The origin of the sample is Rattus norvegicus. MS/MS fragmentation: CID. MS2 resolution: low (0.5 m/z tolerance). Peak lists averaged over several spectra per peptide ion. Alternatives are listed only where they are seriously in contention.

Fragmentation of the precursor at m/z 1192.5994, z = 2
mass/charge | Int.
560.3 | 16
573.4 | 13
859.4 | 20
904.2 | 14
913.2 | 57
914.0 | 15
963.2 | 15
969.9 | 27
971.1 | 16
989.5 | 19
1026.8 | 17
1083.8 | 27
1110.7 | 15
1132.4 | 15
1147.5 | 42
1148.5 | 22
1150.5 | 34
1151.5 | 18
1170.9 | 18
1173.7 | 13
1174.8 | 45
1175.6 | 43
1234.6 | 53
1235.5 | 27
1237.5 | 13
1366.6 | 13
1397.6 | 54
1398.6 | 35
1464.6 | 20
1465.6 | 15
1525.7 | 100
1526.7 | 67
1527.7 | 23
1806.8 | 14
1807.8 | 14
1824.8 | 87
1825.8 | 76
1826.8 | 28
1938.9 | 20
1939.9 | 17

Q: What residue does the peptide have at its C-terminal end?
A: It is lysine (K).

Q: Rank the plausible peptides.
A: AFNINPSDKYSGTC[Carbamidomethyl]GAQLVTLK, near certain

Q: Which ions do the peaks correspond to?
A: 560.3 -> b5 | 573.4 -> y5 | 859.4 -> b8 | 904.2 -> y17-H2O^2 | 913.2 -> y17^2 | 963.2 -> b18^2 | 969.9 -> y18^2 | 989.5 -> y9 | 1026.8 -> y19^2 | 1083.8 -> y20^2 | 1132.4 -> b10-H2O | 1147.5 -> y11 | 1148.5 -> y11+i | 1150.5 -> b10 | 1151.5 -> b10+i | 1234.6 -> y12 | 1235.5 -> y12+i | 1237.5 -> b11 | 1397.6 -> y13 | 1398.6 -> y13+i | 1525.7 -> y14 | 1526.7 -> y14+i | 1806.8 -> y17-H2O | 1807.8 -> y17-H2O+i | 1824.8 -> y17 | 1825.8 -> y17+i | 1938.9 -> y18 | 1939.9 -> y18+i

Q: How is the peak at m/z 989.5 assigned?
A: It is y9 at m/z 989.5: the last 9 residues (CGAQLVTLK), charge 1+.

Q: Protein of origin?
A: Lysosome-associated membrane glycoprotein 1 (Lamp1, P14562), residues 247 to 268.

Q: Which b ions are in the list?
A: b5, b8, b10, b11 and b18.